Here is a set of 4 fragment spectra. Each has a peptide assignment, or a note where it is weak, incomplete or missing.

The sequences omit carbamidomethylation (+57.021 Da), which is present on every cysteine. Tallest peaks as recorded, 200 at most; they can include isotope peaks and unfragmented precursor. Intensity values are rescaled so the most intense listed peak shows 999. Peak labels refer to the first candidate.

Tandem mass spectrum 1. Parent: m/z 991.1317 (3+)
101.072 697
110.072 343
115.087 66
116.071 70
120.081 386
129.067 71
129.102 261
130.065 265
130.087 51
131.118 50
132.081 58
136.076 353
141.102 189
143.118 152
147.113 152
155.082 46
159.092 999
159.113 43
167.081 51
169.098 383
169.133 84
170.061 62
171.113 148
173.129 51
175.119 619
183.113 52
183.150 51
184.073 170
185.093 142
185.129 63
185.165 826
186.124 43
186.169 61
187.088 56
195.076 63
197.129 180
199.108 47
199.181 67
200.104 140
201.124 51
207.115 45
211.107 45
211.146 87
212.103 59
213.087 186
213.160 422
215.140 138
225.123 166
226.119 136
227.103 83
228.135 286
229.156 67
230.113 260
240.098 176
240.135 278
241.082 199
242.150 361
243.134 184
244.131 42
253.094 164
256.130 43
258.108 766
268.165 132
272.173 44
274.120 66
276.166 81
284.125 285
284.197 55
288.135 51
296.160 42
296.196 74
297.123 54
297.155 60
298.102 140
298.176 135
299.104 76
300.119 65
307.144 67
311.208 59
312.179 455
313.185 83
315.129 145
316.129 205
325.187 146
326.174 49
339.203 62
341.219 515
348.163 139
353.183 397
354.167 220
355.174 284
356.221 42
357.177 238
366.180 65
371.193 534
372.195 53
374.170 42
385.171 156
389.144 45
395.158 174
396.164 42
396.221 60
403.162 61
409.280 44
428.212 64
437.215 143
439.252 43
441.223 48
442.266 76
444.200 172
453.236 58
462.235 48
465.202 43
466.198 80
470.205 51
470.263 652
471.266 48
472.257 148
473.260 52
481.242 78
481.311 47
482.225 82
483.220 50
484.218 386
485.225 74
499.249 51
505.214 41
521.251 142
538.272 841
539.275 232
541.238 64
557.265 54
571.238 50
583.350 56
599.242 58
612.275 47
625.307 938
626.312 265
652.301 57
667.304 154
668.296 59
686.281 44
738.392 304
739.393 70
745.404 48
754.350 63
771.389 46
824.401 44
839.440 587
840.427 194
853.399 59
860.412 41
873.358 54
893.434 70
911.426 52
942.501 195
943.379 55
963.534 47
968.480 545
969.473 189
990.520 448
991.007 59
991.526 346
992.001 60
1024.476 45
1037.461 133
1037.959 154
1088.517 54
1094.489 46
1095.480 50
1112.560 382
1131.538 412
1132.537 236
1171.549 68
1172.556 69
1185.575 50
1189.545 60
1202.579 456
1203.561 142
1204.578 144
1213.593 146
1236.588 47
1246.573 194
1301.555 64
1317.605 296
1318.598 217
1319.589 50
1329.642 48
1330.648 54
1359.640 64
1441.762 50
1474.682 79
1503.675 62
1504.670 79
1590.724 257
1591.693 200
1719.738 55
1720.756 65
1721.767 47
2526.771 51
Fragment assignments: 175.119 y1 +R, 312.179 y2 +H, 441.223 y3 +E, 538.272 y4 +P, 625.307 y5 +S, 738.392 y6 +L, 839.440 y7 +T, 968.480 y8 +E, 1131.538 y9 +Y, 1202.579 y10 +A, 1317.605 y11 +D, 1503.675 y12 +W, 1590.724 y13 +S, 1719.738 y14 +E, 1037.461 y17^2+ +PAW, 213.160 b2 +IV, 341.219 b3 +Q, 470.263 b4 +E, 583.350 b5 +L, 521.251 y4-NH3, 557.265 y9-H2O^2+, 453.236 b4-NH3, 185.165 a2, 442.266 a4, 141.102 int(PA-CO), 167.081 int(SP-H2O), 169.098 int(PA), 173.129 int(LS-CO), 183.113 int(LS-H2O), 185.093 int(SP), 197.129 int(TL-H2O), 199.108 int(PE-CO), 200.104 int(QA), 201.124 int(LS), 213.087 int(DP), 215.140 int(TL), 225.123 int(EL-H2O), 227.103 int(PE), 228.135 int(VQ), 230.113 int(QE-CO), 240.098 int(QE-H2O), 242.150 int(LQ), 243.134 int(EL), 258.108 int(QE), 274.120 int(SW), 284.125 int(ADP), 288.135 int(WE-CO), 298.176 int(LSP), 313.185 int(LQA), 315.129 int(QAD), 316.129 int(WE), 353.183 int(QEL-H2O), 355.174 int(PAW), 357.177 int(VQE), 371.193 int(QEL), 389.144 int(SWD), 403.162 int(WES), 428.212 int(LQAD), 465.202 int(AYET), 470.205 int(DPAW), 484.218 int(PAWE), 499.249 int(QELQ), 101.072 Imm-Q, 110.072 Imm-H, 136.076 Imm-Y, 159.092 Imm-W, 186.169 a2 iso1, 372.195 int(QEL) iso1, 471.266 b4 iso1, 485.225 int(PAWE) iso1, 539.275 y4 iso1, 626.312 y5 iso1, 739.393 y6 iso1, 1037.959 y17^2+ iso1, 1132.537 y9 iso1, 1318.598 y11 iso1, 1504.670 y12 iso1, 1720.756 y14 iso1, 1721.767 y14 iso2
Match: IVQELQADPAWESWDAYETLSPEHR via the M+1 peak
Assignment confidence: highly likely
Not ruled out: IVQELQ(+0.98)ADPAWESWDAYETLSPEHR (less likely)
The extra dalton could be deamidation or an isotope peak.
Elemental formula: C133H192N34O44
Theoretical neutral mass: 2969.3832 Da
Bond coverage: 19 of 24
Protein: Thioesterase domain-containing protein (NCU00584, Q7SI66)

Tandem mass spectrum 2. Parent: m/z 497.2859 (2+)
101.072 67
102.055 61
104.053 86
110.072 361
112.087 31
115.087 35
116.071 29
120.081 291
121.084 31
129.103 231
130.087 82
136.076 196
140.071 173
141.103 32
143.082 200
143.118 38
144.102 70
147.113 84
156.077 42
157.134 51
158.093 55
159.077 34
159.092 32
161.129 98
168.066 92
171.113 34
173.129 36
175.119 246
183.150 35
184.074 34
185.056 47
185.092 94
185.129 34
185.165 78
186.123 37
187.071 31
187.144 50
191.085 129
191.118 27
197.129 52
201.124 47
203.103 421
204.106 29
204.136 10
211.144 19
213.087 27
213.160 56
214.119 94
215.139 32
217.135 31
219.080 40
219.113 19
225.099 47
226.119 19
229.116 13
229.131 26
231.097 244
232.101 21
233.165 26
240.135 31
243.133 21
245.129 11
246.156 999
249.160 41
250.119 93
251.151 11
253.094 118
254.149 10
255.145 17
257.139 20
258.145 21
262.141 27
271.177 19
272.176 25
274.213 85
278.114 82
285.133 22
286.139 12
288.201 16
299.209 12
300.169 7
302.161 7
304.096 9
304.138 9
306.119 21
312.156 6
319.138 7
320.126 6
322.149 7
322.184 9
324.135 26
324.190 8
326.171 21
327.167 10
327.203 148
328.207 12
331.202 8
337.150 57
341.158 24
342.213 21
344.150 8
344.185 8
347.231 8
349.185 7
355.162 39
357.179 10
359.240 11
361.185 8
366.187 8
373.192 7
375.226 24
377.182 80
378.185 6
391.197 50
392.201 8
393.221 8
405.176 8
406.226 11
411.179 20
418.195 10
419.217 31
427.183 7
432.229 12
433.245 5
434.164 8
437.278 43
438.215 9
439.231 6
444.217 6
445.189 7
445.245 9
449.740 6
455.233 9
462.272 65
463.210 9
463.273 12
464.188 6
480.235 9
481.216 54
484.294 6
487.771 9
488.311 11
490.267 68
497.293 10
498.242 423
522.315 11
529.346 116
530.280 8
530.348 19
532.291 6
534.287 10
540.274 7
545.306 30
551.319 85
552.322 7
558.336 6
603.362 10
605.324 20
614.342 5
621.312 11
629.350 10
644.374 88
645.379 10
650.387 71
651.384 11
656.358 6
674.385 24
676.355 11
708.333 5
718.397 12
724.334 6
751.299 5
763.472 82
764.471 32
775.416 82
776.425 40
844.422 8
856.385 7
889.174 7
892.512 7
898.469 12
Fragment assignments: nothing assigned
Match: no peptide assigned

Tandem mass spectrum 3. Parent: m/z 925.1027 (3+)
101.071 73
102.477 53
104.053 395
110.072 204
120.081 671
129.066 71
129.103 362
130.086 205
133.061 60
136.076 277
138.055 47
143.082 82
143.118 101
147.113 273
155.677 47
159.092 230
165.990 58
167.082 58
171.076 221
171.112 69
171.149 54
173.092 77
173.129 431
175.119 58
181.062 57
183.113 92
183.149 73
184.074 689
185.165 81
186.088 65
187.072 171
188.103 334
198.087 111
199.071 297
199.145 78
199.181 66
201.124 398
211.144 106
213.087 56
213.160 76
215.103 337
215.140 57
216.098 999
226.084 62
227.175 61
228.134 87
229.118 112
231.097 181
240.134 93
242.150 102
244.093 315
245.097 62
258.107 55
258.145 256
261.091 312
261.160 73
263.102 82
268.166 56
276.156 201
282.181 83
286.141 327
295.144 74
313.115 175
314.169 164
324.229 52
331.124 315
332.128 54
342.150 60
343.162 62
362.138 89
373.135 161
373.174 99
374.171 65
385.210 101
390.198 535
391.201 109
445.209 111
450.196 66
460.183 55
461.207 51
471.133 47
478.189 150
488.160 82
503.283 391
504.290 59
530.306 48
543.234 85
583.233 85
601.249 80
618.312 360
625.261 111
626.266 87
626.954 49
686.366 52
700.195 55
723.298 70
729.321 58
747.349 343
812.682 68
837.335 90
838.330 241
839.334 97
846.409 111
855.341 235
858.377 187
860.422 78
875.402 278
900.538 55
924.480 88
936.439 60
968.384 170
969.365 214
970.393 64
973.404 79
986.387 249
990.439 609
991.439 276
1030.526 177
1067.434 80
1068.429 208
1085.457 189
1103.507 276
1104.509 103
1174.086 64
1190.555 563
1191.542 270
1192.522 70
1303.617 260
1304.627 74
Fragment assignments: 147.113 y1 +K, 276.156 y2 +E, 390.198 y3 +N, 503.283 y4 +L, 618.312 y5 +D, 747.349 y6 +E, 875.402 y7 +Q, 990.439 y8 +D, 1103.507 y9 +L, 1190.555 y10 +S, 1303.617 y11 +L, 216.098 b2 +NT, 331.124 b3 +D, 478.189 b4 +F, 625.261 b5 +F, 855.341 b7 +TE, 986.387 b8 +M, 1085.457 b9 +V, 129.103 y1-H2O, 130.086 y1-NH3, 258.145 y2-H2O, 373.174 y3-NH3, 858.377 y7-NH3, 973.404 y8-NH3, 198.087 b2-H2O, 199.071 b2-NH3, 313.115 b3-H2O, 460.183 b4-H2O, 837.335 b7-H2O, 838.330 b7-NH3, 968.384 b8-H2O, 969.365 b8-NH3, 1067.434 b9-H2O, 1068.429 b9-NH3, 188.103 a2, 450.196 a4, 143.118 int(AV-CO), 171.112 int(AV), 171.149 int(VV-CO), 173.129 int(LS-CO), 183.113 int(LS-H2O), 185.165 int(VL-CO), 187.072 int(DA), 199.145 int(VV), 201.124 int(LS), 213.087 int(TE-H2O), 213.160 int(VL), 215.103 int(VD), 228.134 int(LN), 229.118 int(LD), 231.097 int(TE), 244.093 int(DQ), 258.107 int(QE), 261.091 int(EM), 263.102 int(DF), 286.141 int(VDA), 295.144 int(FF), 314.169 int(VVD), 343.162 int(DLN), 362.138 int(TEM), 373.135 int(DQE), 385.210 int(VVDA), 445.209 int(MVVD), 461.207 int(TEMV), 488.160 int(DQED), 101.071 Imm-Q, 104.053 Imm-M, 120.081 Imm-F, 245.097 int(DQ) iso1, 332.128 b3 iso1, 391.201 y3 iso1, 504.290 y4 iso1, 626.266 b5 iso1, 839.334 b7-NH3 iso1, 991.439 y8 iso1, 1104.509 y9 iso1, 1304.627 y11 iso1
Match: NTDFFTEMVVDAVLSLDQEDLNEK via the M+1 peak
Assignment confidence: almost certain
Not ruled out: none in contention
Elemental formula: C120H186N28O45S
Theoretical neutral mass: 2771.2848 Da
Bond coverage: 18 of 23
Protein: T-complex protein 1 subunit eta (NCU09700, Q7S2S6)

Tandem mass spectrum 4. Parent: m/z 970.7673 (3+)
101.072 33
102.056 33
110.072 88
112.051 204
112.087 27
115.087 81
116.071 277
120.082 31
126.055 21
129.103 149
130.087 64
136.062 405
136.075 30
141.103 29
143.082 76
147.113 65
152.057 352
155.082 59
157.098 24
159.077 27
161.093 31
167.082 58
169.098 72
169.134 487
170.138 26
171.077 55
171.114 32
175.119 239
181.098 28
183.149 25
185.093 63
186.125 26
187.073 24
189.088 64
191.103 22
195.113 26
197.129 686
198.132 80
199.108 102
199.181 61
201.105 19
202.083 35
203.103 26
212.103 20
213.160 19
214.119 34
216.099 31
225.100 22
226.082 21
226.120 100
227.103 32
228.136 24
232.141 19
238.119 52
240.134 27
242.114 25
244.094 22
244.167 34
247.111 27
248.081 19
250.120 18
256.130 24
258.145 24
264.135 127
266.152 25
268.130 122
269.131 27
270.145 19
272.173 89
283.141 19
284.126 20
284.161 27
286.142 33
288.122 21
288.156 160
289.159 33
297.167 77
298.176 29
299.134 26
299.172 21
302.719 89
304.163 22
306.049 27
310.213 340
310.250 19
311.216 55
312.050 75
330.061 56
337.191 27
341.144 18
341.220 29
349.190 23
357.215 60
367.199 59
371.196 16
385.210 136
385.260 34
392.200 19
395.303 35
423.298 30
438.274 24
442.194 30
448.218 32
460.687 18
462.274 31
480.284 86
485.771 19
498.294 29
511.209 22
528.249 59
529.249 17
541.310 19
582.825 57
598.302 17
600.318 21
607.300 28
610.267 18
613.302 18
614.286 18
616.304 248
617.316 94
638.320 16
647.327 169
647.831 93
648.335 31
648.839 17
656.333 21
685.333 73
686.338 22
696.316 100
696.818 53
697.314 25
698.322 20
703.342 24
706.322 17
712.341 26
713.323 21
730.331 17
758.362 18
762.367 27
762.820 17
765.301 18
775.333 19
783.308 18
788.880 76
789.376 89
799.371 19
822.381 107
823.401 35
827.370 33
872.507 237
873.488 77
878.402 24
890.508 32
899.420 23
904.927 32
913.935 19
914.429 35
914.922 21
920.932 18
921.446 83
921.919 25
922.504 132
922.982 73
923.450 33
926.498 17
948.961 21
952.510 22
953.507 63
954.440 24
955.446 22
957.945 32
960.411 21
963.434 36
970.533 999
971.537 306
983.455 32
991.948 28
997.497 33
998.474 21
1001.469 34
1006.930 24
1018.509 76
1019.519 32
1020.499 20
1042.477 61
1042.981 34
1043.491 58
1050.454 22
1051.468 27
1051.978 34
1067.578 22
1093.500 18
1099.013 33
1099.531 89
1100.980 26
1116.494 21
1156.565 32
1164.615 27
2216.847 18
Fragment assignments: 175.119 y1 +R, 304.163 y2 +E, 448.218 y4 +GS, 616.304 y6 +PA, 783.308 y7 +S(+79.97), 460.687 y8^2+ +H, 1116.494 y10 +PV, 189.088 b2 +ST, 286.142 b3 +P, 385.210 b4 +V, 498.294 b5 +I, 216.099 y4-NH3^2+, 598.302 y6-H2O, 685.333 y7-H3PO4, 765.301 y7-H2O, 822.381 y8-H3PO4, 1018.509 y10-H3PO4, 171.077 b2-H2O, 268.130 b3-H2O, 367.199 b4-H2O, 480.284 b5-H2O, 161.093 a2, 258.145 a3, 357.215 a4, 102.056 Imm-E, 110.072 Imm-H, 112.087 Imm-R-NH3, 269.131 b3-H2O iso1, 686.338 y7-H3PO4 iso1, 1019.519 y10-H3PO4 iso1
Match: STPVIITSSPSTHTESS(+79.97)PVHS(+79.97)PAGSER via the M+2 peak
Assignment confidence: about even
Not ruled out: STPVIITSSPSTHTES(+79.97)SPVHS(+79.97)PAGSER via the M+2 peak (less likely); STPVIITSSPSTHT(+79.97)ESSPVHS(+79.97)PAGSER via the M+2 peak (less likely)
Same sequence; the site is what is uncertain.

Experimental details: The sample derives from Neurospora crassa. Enzymatic digestion was performed using trypsin. Source instrument: Q Exactive.